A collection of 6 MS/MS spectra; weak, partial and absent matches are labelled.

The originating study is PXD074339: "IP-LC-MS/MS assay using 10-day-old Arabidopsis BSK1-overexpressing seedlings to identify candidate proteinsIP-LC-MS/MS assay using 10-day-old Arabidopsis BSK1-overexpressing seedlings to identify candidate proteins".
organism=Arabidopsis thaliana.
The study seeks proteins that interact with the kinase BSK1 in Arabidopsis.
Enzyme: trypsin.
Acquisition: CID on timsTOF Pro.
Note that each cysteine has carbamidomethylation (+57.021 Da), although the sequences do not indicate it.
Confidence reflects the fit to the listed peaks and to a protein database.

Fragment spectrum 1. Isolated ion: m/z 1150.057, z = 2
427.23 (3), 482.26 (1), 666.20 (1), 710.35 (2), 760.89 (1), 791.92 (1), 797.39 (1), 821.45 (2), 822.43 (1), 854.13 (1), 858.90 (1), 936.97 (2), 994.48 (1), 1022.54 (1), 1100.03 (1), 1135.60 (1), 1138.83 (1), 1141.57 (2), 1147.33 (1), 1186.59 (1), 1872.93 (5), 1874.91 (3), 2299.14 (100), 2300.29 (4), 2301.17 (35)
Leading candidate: TPLDPDASGFIYSNPIETSFK
Match confidence: 0.60
What each peak is:
427.23 3 b4
482.26 1 y4
666.20 1 unassigned
710.35 2 b7
760.89 1 unassigned
791.92 1 unassigned
797.39 1 b8
821.45 2 y7
822.43 1 unassigned
854.13 1 unassigned
858.90 1 unassigned
936.97 2 y17++
994.48 1 y18++
1022.54 1 y9
1100.03 1 unassigned
1135.60 1 unassigned
1138.83 1 unassigned
1141.57 2 parent-NH3++
1147.33 1 unassigned
1186.59 1 unassigned
1872.93 5 y17
1874.91 3 unassigned
2299.14 100 parent
2300.29 4 unassigned
2301.17 35 unassigned

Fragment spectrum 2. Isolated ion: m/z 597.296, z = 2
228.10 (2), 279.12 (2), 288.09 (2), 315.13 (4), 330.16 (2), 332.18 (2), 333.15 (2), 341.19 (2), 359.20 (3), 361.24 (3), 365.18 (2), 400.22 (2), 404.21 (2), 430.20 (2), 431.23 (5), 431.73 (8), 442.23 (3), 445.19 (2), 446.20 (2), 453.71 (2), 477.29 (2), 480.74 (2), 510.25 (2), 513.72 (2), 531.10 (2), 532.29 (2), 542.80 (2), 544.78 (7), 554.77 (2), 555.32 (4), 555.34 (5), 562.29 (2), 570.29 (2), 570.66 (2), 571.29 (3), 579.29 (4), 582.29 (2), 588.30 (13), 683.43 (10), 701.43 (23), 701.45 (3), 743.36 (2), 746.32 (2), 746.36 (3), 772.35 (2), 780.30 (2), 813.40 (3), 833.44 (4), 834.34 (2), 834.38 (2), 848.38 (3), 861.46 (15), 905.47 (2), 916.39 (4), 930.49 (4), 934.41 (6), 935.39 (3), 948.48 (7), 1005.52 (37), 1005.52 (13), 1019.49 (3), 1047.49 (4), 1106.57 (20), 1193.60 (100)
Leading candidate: STGSCPKDTLK
Match confidence: 0.99
Calculated mass: 1192.5758 Da
What each peak is:
228.10 2 b3-H2O
279.12 2 unassigned
288.09 2 unassigned
315.13 4 b4-H2O
330.16 2 unassigned
332.18 2 unassigned
333.15 2 b4
341.19 2 unassigned
359.20 3 unassigned
361.24 3 y3
365.18 2 unassigned
400.22 2 unassigned
404.21 2 unassigned
430.20 2 unassigned
431.23 5 y7++
431.73 8 unassigned
442.23 3 int. PKDT
445.19 2 unassigned
446.20 2 unassigned
453.71 2 unassigned
477.29 2 unassigned
480.74 2 unassigned
510.25 2 unassigned
513.72 2 unassigned
531.10 2 unassigned
532.29 2 unassigned
542.80 2 unassigned
544.78 7 y10-H2O++
554.77 2 unassigned
555.32 4 int. PKDTL
555.34 5 unassigned
562.29 2 unassigned
570.29 2 unassigned
570.66 2 unassigned
571.29 3 unassigned
579.29 4 unassigned
582.29 2 unassigned
588.30 13 parent-H2O++
683.43 10 y6-H2O
701.43 23 y6
701.45 3 unassigned
743.36 2 unassigned
746.32 2 unassigned
746.36 3 unassigned
772.35 2 unassigned
780.30 2 unassigned
813.40 3 unassigned
833.44 4 unassigned
834.34 2 unassigned
834.38 2 unassigned
848.38 3 unassigned
861.46 15 y7
905.47 2 unassigned
916.39 4 b9-H2O
930.49 4 y8-H2O
934.41 6 b9
935.39 3 unassigned
948.48 7 y8
1005.52 37 y9
1005.52 13 unassigned
1019.49 3 a10
1047.49 4 b10
1106.57 20 y10
1193.60 100 parent

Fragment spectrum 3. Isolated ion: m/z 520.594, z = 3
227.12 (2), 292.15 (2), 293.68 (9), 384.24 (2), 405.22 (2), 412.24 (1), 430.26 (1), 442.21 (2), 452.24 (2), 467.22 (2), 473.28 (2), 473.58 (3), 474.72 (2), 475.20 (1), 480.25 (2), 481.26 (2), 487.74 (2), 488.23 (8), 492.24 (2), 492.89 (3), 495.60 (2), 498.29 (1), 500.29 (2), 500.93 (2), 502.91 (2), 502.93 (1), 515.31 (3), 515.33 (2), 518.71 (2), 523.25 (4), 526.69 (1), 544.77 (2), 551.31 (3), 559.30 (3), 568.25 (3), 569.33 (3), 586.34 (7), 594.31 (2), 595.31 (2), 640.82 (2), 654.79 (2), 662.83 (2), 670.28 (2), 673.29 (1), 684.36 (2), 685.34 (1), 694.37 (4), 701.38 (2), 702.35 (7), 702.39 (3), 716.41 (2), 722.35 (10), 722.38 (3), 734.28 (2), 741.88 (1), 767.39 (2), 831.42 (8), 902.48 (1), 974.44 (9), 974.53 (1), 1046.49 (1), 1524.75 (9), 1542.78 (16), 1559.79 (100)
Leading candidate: SERVSYHDAPSRR
Match confidence: 0.90
Calculated mass: 1558.7601 Da
What each peak is:
227.12 2 unassigned
292.15 2 unassigned
293.68 9 y5++
384.24 2 unassigned
405.22 2 unassigned
412.24 1 unassigned
430.26 1 unassigned
442.21 2 unassigned
452.24 2 unassigned
467.22 2 unassigned
473.28 2 unassigned
473.58 3 unassigned
474.72 2 unassigned
475.20 1 unassigned
480.25 2 unassigned
481.26 2 unassigned
487.74 2 unassigned
488.23 8 unassigned
492.24 2 y8-H2O++
492.89 3 unassigned
495.60 2 unassigned
498.29 1 y4-NH3
500.29 2 unassigned
500.93 2 unassigned
502.91 2 unassigned
502.93 1 unassigned
515.31 3 y4
515.33 2 unassigned
518.71 2 unassigned
523.25 4 b9++
526.69 1 unassigned
544.77 2 y9++
551.31 3 unassigned
559.30 3 b5
568.25 3 unassigned
569.33 3 y5-NH3
586.34 7 y5
594.31 2 y10++
595.31 2 unassigned
640.82 2 unassigned
654.79 2 unassigned
662.83 2 unassigned
670.28 2 unassigned
673.29 1 unassigned
684.36 2 y6-NH3
685.34 1 unassigned
694.37 4 unassigned
701.38 2 y6
702.35 7 unassigned
702.39 3 unassigned
716.41 2 unassigned
722.35 10 b6
722.38 3 unassigned
734.28 2 unassigned
741.88 1 unassigned
767.39 2 unassigned
831.42 8 unassigned
902.48 1 unassigned
974.44 9 b8
974.53 1 unassigned
1046.49 1 unassigned
1524.75 9 unassigned
1542.78 16 unassigned
1559.79 100 parent

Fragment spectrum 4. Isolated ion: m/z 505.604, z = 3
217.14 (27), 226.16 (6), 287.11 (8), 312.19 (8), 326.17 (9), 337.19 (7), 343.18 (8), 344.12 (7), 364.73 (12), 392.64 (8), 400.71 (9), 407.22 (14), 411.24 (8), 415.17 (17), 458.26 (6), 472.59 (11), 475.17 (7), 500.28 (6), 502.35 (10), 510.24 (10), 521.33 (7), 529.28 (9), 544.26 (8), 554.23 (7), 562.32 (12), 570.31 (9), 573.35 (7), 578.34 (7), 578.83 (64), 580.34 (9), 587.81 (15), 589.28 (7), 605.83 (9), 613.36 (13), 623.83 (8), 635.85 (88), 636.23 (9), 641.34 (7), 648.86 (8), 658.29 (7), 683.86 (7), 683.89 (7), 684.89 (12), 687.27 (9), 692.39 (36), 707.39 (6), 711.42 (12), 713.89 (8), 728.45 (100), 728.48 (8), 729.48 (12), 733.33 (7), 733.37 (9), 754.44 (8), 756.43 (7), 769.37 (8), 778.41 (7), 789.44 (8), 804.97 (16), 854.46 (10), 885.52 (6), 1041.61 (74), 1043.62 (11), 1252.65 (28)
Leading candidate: MINDGGAKPETLLR
Match confidence: 0.90
Calculated mass: 1513.7923 Da
What each peak is:
217.14 27 a2
226.16 6 unassigned
287.11 8 unassigned
312.19 8 unassigned
326.17 9 unassigned
337.19 7 unassigned
343.18 8 unassigned
344.12 7 int. NDGG
364.73 12 unassigned
392.64 8 unassigned
400.71 9 unassigned
407.22 14 unassigned
411.24 8 unassigned
415.17 17 unassigned
458.26 6 unassigned
472.59 11 unassigned
475.17 7 unassigned
500.28 6 unassigned
502.35 10 unassigned
510.24 10 unassigned
521.33 7 unassigned
529.28 9 unassigned
544.26 8 unassigned
554.23 7 unassigned
562.32 12 unassigned
570.31 9 y11-NH3++
573.35 7 unassigned
578.34 7 unassigned
578.83 64 y11++
580.34 9 unassigned
587.81 15 unassigned
589.28 7 unassigned
605.83 9 unassigned
613.36 13 y5-H2O
623.83 8 unassigned
635.85 88 y12++
636.23 9 unassigned
641.34 7 unassigned
648.86 8 unassigned
658.29 7 unassigned
683.86 7 y13-NH3++
683.89 7 unassigned
684.89 12 unassigned
687.27 9 unassigned
692.39 36 y13++
707.39 6 unassigned
711.42 12 unassigned
713.89 8 unassigned
728.45 100 unassigned
728.48 8 unassigned
729.48 12 unassigned
733.33 7 unassigned
733.37 9 unassigned
754.44 8 unassigned
756.43 7 unassigned
769.37 8 b8-H2O
778.41 7 unassigned
789.44 8 unassigned
804.97 16 unassigned
854.46 10 unassigned
885.52 6 unassigned
1041.61 74 y10
1043.62 11 unassigned
1252.65 28 y12-H2O

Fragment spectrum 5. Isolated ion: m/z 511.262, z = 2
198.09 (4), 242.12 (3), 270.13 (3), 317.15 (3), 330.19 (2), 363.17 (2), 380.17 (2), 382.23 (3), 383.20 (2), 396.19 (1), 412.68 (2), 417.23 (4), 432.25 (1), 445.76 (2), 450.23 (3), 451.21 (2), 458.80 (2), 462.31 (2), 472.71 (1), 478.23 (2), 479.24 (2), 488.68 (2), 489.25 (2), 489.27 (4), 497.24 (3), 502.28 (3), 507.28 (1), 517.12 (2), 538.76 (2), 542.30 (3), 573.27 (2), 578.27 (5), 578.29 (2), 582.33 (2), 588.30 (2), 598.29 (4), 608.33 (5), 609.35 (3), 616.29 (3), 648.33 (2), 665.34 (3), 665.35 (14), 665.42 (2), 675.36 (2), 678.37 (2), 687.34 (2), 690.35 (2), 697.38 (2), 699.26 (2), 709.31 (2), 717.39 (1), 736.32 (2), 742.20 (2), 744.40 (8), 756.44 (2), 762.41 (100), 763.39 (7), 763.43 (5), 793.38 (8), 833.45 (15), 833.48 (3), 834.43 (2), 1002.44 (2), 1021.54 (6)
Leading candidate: STAPGTGTTTK
Match confidence: 0.99
Calculated mass: 1020.5088 Da
From protein: CASP-like protein 1D1 (At4g15610, Q9FE29)
Protein's organism: Arabidopsis thaliana
What each peak is:
198.09 4 unassigned
242.12 3 b3-H2O
270.13 3 unassigned
317.15 3 unassigned
330.19 2 unassigned
363.17 2 unassigned
380.17 2 unassigned
382.23 3 unassigned
383.20 2 unassigned
396.19 1 b5-H2O
412.68 2 unassigned
417.23 4 y9++
432.25 1 y4-H2O
445.76 2 unassigned
450.23 3 unassigned
451.21 2 unassigned
458.80 2 unassigned
462.31 2 unassigned
472.71 1 unassigned
478.23 2 unassigned
479.24 2 unassigned
488.68 2 unassigned
489.25 2 unassigned
489.27 4 y5-H2O
497.24 3 b6-H2O
502.28 3 unassigned
507.28 1 y5
517.12 2 unassigned
538.76 2 unassigned
542.30 3 unassigned
573.27 2 unassigned
578.27 5 unassigned
578.29 2 unassigned
582.33 2 unassigned
588.30 2 unassigned
598.29 4 unassigned
608.33 5 y6
609.35 3 unassigned
616.29 3 unassigned
648.33 2 y7-NH3
665.34 3 unassigned
665.35 14 y7
665.42 2 unassigned
675.36 2 unassigned
678.37 2 unassigned
687.34 2 unassigned
690.35 2 unassigned
697.38 2 unassigned
699.26 2 unassigned
709.31 2 unassigned
717.39 1 unassigned
736.32 2 unassigned
742.20 2 unassigned
744.40 8 y8-H2O
756.44 2 unassigned
762.41 100 y8
763.39 7 unassigned
763.43 5 unassigned
793.38 8 unassigned
833.45 15 y9
833.48 3 unassigned
834.43 2 unassigned
1002.44 2 unassigned
1021.54 6 unassigned

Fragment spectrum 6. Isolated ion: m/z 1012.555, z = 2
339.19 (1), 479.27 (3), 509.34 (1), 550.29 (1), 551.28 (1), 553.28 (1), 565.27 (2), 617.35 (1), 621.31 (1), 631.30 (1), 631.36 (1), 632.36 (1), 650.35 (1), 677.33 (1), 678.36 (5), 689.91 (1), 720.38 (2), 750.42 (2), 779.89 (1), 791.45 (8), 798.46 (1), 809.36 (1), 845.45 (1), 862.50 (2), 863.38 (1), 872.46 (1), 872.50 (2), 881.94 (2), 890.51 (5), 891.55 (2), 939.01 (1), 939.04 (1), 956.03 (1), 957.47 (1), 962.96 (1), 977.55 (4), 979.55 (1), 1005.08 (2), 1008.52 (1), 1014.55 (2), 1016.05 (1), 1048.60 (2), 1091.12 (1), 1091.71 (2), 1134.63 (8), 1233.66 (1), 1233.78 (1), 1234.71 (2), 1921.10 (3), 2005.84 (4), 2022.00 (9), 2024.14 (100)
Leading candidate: FSKSDIIVSPSILSANFAK
Match confidence: 0.90
Calculated mass: 2023.0990 Da
What each peak is:
339.19 1 unassigned
479.27 3 y4
509.34 1 unassigned
550.29 1 y5
551.28 1 unassigned
553.28 1 unassigned
565.27 2 b5
617.35 1 y12++
621.31 1 unassigned
631.30 1 unassigned
631.36 1 unassigned
632.36 1 unassigned
650.35 1 a6
677.33 1 unassigned
678.36 5 b6
689.91 1 unassigned
720.38 2 unassigned
750.42 2 y7
779.89 1 unassigned
791.45 8 unassigned
798.46 1 unassigned
809.36 1 unassigned
845.45 1 unassigned
862.50 2 unassigned
863.38 1 unassigned
872.46 1 unassigned
872.50 2 b8-H2O
881.94 2 unassigned
890.51 5 b8
891.55 2 unassigned
939.01 1 y18++
939.04 1 unassigned
956.03 1 unassigned
957.47 1 unassigned
962.96 1 unassigned
977.55 4 b9
979.55 1 unassigned
1005.08 2 unassigned
1008.52 1 unassigned
1014.55 2 unassigned
1016.05 1 unassigned
1048.60 2 unassigned
1091.12 1 unassigned
1091.71 2 unassigned
1134.63 8 y11
1233.66 1 y12
1233.78 1 unassigned
1234.71 2 unassigned
1921.10 3 unassigned
2005.84 4 unassigned
2022.00 9 unassigned
2024.14 100 unassigned